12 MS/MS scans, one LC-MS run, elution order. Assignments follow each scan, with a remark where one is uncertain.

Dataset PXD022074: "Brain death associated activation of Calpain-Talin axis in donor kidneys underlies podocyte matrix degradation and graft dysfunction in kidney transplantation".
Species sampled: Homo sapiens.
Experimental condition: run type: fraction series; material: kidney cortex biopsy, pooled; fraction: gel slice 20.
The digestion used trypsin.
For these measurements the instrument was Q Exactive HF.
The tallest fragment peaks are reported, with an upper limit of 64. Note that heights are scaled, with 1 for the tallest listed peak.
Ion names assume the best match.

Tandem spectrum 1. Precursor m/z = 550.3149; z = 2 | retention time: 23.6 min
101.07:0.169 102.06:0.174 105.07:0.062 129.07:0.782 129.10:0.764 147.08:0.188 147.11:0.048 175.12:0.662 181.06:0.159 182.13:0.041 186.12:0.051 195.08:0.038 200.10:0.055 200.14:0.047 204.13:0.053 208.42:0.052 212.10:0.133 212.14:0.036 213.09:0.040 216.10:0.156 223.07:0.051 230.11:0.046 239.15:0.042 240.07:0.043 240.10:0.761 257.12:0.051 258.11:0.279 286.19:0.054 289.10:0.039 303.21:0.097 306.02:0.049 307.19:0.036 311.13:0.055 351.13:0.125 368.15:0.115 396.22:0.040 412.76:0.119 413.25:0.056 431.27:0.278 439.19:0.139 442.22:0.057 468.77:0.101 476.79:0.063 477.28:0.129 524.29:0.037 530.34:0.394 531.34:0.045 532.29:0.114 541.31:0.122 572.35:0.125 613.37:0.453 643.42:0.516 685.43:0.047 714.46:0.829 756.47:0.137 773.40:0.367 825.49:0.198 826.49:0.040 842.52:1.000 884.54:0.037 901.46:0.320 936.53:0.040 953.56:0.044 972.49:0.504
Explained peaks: 175.12 y1 +R; 303.21 y2 +K; 431.27 y3 +Q; 530.34 y4 +V; 643.42 y5 +L; 714.46 y6 +A; 842.52 y7 +Q; 258.11 b2 +(ac)-SQ; 286.19 y2-NH3; 825.49 y7-NH3; 413.25 y7-NH3²⁺; 953.56 y8-NH3; 477.28 y8-NH3²⁺; 240.10 b2-H2O; 368.15 b3-H2O; 439.19 b4-H2O; 102.06 a1; 230.11 a2; 541.31 p-H2O²⁺; 200.10 internal-QA; 257.12 internal-QQ; 101.07 Imm-Q
Top candidate: (ac)-SQQALVQKR [85%]
Mods: acetylation on the N-terminus | Observed mass: 1098.615 Da

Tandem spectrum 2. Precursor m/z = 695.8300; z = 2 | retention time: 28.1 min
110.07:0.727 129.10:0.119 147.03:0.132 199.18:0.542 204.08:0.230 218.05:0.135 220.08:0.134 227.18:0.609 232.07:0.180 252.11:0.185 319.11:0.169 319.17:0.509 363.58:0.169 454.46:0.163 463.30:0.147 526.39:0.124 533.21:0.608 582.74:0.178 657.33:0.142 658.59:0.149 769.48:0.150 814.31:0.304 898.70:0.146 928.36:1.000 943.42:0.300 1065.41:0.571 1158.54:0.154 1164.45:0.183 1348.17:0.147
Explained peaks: 319.17 y3 +GRS; 814.31 y7; 928.36 y8 +N; 1065.41 y9 +H; 533.21 y9²⁺; 582.74 y10²⁺ +V; 227.18 b2 +LI; 463.30 b4 +VH; 199.18 a2; 252.11 internal-HN; 110.07 Imm-H
Top candidate: LIVHNGYC(cam)DGRS [90%]
Mods: carbamidomethylation on C8 | Observed mass: 1389.645 Da | Cleavage: one end was not made by the enzyme

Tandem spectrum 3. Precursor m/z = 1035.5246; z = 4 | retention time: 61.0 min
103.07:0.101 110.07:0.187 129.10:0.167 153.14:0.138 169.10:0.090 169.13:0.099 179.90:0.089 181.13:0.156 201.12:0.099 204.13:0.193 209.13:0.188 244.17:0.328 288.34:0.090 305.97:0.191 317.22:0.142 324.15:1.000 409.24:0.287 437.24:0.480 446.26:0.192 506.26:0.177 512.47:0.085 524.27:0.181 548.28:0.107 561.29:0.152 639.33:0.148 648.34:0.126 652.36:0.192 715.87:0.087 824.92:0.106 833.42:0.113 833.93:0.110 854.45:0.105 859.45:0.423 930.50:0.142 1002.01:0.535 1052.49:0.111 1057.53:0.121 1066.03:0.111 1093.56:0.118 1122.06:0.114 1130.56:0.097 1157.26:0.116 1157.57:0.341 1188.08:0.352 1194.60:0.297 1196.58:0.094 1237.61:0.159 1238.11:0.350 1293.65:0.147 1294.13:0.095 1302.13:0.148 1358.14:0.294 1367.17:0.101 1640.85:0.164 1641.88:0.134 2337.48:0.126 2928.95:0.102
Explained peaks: 204.13 y2 +GK; 317.22 y3 +L; 446.26 y4 +E; 561.29 y5 +D; 859.45 y9; 930.50 y10 +A; 1093.56 y11 +Y; 1194.60 y12 +T; 1293.65 y13 +V; 715.87 y14²⁺ +H; 1640.85 y16 +PL; 1002.01 y19²⁺ +PQH; 1066.03 y20²⁺ +Q; 1130.56 y21²⁺ +E; 1188.08 y22²⁺ +D; 1237.61 y23²⁺ +V; 1302.13 y24²⁺ +E; 854.45 b7; 548.28 b10²⁺ +SGP; 648.34 b12²⁺ +LS; 833.42 b15²⁺ +LQE; 129.10 y1-H2O; 1057.53 y20-NH3²⁺; 1122.06 y21-NH3²⁺; 639.33 b12-H2O²⁺; 824.92 b15-NH3²⁺; 169.13 a2; 201.12 internal-LS; 110.07 Imm-H; 1238.11 y23²⁺+i
Top candidate: PVDLS(fo)KWSGPLSLQEVDEQPQHPLHVTYAGAAVDELGK [35%]; (fo)-PVDLSKWSGPLSLQEVDEQPQHPLHVTYAGAAVDELGK [30%]; PVDLSK(fo)WSGPLSLQEVDEQPQHPLHVTYAGAAVDELGK [5%]; PVDLSKWS(fo)GPLSLQEVDEQPQHPLHVTYAGAAVDELGK [5%]
The peaks do not settle the modification site.
Observed mass: 4138.069 Da

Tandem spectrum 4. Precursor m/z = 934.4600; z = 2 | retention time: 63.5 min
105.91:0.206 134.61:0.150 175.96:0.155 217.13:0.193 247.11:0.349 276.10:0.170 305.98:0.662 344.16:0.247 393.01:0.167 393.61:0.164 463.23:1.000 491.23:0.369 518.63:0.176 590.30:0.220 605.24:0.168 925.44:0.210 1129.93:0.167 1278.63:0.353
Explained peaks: 1278.63 y11; 247.11 b2 +(+26)-YG; 344.16 b3 +P; 491.23 b4 +F; 590.30 b5 +V; 463.23 a4
Top candidate: (+26)-YGPFVADFADKLNEQK [40%]
Observed mass: 1866.905 Da

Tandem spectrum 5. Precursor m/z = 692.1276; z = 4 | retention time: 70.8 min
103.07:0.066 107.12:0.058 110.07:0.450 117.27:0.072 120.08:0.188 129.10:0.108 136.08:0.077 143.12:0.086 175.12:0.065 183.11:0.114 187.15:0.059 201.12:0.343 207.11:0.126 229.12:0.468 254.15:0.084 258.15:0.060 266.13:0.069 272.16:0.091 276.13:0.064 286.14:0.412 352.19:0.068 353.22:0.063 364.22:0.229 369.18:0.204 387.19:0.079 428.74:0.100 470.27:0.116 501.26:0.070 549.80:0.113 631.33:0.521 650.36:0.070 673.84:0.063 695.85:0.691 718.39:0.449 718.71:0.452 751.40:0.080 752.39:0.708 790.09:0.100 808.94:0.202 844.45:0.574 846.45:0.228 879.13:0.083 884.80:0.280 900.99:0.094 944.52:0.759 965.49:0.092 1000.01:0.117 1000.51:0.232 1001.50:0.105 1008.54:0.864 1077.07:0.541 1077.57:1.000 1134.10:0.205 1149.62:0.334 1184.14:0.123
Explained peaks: 751.40 y13²⁺; 844.45 y15²⁺ +VS; 900.99 y16²⁺ +L; 944.52 y17²⁺ +S; 258.15 b2 +KE; 1077.57 b11; 846.45 b17²⁺
Top candidate: KEGLAPPSPSLVSDLLSELNISEIQK isolated at M+1 [35%]
Observed mass: 2764.481 Da (M+1 peak)

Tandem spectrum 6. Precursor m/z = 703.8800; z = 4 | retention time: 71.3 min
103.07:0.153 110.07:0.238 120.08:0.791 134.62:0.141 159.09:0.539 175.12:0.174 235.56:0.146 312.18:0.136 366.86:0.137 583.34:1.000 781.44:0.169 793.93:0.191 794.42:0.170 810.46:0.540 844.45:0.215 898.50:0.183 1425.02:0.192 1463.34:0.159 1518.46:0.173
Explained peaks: 175.12 y1 +R; 312.18 y2 +H; 583.34 y5 +GTL; 810.46 y7 +NL; 793.93 b14²⁺; 844.45 b15²⁺ +T; 110.07 Imm-H; 120.08 Imm-F; 159.09 Imm-W
Top candidate: FSVLLLHGIRFSSETWQNLGTLHR isolated at M+1 [70%]; FSVLLLHGIRFSSETWQ(deam)NLGTLHR [15%]
The 1 Da shift has two readings: isotope or deamidation.
Observed mass: 2811.491 Da (M+1 peak)

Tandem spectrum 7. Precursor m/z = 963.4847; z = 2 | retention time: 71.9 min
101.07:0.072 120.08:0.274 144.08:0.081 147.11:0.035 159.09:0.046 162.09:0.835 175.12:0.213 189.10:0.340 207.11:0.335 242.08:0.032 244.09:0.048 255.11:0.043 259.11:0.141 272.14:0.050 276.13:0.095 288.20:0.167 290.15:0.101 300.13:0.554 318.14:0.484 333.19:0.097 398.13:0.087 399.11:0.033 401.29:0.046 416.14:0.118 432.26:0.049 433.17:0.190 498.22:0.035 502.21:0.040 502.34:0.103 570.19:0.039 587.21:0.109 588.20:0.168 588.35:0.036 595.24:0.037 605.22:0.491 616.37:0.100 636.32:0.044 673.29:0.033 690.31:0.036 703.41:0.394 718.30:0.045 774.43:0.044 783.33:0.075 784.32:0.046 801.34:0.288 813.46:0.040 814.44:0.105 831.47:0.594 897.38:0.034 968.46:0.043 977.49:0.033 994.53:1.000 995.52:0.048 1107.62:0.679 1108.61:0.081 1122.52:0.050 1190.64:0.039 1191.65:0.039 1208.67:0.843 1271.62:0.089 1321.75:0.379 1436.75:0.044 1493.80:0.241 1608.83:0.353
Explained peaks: 175.12 y1 +R; 288.20 y2 +L; 401.29 y3 +I; 502.34 y4 +T; 616.37 y5 +N; 703.41 y6 +S; 831.47 y7 +Q; 994.53 y8 +Y; 1107.62 y9 +L; 1208.67 y10 +T; 1321.75 y11 +L; 1493.80 y13 +GD; 1608.83 y14 +D; 318.14 b2 +(ac)-FQ; 433.17 b3 +D; 605.22 b5 +GD; 718.30 b6 +L; 813.46 y7-H2O; 814.44 y7-NH3; 1191.65 y10-NH3; 300.13 b2-H2O; 416.14 b3-NH3; 587.21 b5-H2O; 588.20 b5-NH3; 801.34 b7-H2O; 162.09 a1; 290.15 a2; 690.31 a6; 244.09 internal-QD; 101.07 Imm-Q; 120.08 Imm-F
Top candidate: (ac)-FQDGDLTLYQSNTILR [70%]
Observed mass: 1924.955 Da

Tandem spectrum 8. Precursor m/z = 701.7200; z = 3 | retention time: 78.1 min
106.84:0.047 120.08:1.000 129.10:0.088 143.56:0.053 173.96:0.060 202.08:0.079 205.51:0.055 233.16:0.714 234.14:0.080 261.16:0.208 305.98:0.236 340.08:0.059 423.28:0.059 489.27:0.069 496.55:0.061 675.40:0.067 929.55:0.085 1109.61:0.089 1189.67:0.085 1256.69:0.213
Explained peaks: 234.14 y2 +SK; 675.40 y6; 1109.61 y10; 1256.69 y11 +F; 261.16 b2 +FL; 129.10 y1-H2O; 233.16 a2; 202.08 internal-NS; 120.08 Imm-F
Top candidate: FLNSLGTIFSFISKDVVSK isolated at M+1 [50%]; FLN(deam)SLGTIFSFISKDVVSK [40%]
The 1 Da shift has two readings: isotope or deamidation.
Observed mass: 2102.138 Da (M+1 peak)

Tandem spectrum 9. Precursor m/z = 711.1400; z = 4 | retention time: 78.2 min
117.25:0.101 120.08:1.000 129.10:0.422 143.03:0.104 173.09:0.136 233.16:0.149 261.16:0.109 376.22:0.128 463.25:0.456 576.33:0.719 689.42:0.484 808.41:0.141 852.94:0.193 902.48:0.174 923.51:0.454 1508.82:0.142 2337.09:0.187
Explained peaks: 376.22 y4; 463.25 y5 +S; 576.33 y6 +L; 689.42 y7 +I; 923.51 y9 +SF; 852.94 b17²⁺; 902.48 b18²⁺ +V; 129.10 y1-H2O; 808.41 b16-H2O²⁺; 173.09 internal-TA; 233.16 internal-FI-CO; 261.16 internal-FI; 120.08 Imm-F
Top candidate: LTADAKFESGDVKATVAVLSFILSSAAK isolated at M+2 [90%]
Mods: none | Observed mass: 2840.531 Da (M+2 peak)

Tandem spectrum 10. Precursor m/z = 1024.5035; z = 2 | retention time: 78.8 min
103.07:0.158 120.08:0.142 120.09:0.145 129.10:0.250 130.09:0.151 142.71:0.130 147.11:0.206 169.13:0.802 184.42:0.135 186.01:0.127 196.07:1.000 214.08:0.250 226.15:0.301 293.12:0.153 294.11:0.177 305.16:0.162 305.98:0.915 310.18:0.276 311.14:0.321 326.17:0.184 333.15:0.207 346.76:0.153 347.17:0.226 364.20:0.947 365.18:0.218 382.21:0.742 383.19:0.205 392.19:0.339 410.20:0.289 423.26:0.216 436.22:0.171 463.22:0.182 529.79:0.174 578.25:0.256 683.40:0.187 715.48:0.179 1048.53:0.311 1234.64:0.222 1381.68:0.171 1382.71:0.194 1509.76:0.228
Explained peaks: 147.11 y1 +K; 310.18 y2 +Y; 423.26 y3 +L; 683.40 y5 +FL; 1048.53 y8 +YSD; 1234.64 y10 +SV; 1381.68 y11 +F; 1509.76 y13 +GA; 214.08 b2 +(ac)-NG; 311.14 b3 +P; 410.20 b4 +V; 129.10 y1-H2O; 130.09 y1-NH3; 196.07 b2-H2O; 293.12 b3-H2O; 294.11 b3-NH3; 392.19 b4-H2O; 578.25 b6-H2O; 382.21 a4; 326.17 internal-PVE; 383.19 internal-GPVE; 120.08 Imm-F
Top candidate: (ac)-NGPVEGAFSVYSDFLLYK [70%]
Observed mass: 2046.992 Da

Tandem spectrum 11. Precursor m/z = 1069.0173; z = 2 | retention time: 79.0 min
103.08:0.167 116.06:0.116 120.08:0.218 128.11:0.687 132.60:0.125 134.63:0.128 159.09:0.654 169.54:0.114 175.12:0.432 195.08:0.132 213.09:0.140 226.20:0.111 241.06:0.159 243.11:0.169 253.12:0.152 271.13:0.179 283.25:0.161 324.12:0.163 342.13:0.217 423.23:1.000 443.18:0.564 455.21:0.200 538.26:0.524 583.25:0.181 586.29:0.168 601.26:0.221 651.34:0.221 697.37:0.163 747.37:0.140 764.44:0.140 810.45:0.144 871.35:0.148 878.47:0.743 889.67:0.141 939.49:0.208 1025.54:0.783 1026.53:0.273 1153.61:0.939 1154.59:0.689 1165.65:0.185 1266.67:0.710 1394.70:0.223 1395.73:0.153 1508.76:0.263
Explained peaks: 175.12 y1 +R; 423.23 y3 +FT; 538.26 y4 +D; 651.34 y5 +L; 764.44 y6 +L; 878.47 y7 +N; 1025.54 y8 +F; 1153.61 y9 +Q; 1266.67 y10 +I; 1508.76 y12 +NQ; 271.13 b2 +(ac)-LD; 443.18 b4 +DG; 871.35 b7 +WNQ; 253.12 b2-H2O; 128.11 a1; 243.11 internal-NQ; 120.08 Imm-F; 159.09 Imm-W
Top candidate: (ac)-LDDGWNQIQFNLLDFTR [85%]
Mods: acetylation on the N-terminus | Observed mass: 2136.020 Da

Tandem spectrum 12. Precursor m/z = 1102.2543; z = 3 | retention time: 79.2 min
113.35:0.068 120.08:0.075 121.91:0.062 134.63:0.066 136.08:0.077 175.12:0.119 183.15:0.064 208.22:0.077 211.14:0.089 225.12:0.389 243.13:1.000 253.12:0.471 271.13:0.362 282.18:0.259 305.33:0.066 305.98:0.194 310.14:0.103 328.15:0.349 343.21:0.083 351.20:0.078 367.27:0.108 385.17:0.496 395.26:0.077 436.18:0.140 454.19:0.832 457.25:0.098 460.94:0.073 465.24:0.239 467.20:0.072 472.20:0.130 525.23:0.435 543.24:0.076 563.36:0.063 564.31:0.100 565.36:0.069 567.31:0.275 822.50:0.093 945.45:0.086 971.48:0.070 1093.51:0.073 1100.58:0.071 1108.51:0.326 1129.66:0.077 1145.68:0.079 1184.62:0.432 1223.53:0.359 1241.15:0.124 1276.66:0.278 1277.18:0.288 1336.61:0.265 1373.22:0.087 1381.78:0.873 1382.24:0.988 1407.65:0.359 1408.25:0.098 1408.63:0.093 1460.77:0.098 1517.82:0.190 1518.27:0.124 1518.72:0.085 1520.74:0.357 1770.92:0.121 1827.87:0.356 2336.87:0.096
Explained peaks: 175.12 y1 +R; 343.21 y3 +PA; 457.25 y4 +N; 945.45 y9; 1108.51 y10 +Y; 1223.53 y11 +D; 1336.61 y12 +I; 1407.65 y13 +A; 1520.74 y14 +L; 1770.92 y16 +HL; 1184.62 y23²⁺; 1241.15 y24²⁺ +I; 1276.66 y25²⁺ +A; 1381.78 y27²⁺ +PL; 1460.77 y29²⁺ +SA; 1517.82 y31²⁺ +GG; 271.13 b2 +(ac)-DL; 328.15 b3 +G; 385.17 b4 +G; 472.20 b5 +S; 543.24 b6 +A; 1373.22 y27-NH3²⁺; 1408.25 y28-H2O²⁺; 253.12 b2-H2O; 310.14 b3-H2O; 454.19 b5-H2O; 525.23 b6-H2O; 243.13 a2; 183.15 internal-PL-CO; 211.14 internal-PL; 282.18 internal-APL; 395.26 internal-PLAI; 136.08 Imm-Y
Top candidate: (ac)-DLGGSAPLAIGLSVALGHLLAIDYTGC(cam)GINPAR [90%]
Mods: acetylation on the N-terminus and carbamidomethylation on C27 | Observed mass: 3303.741 Da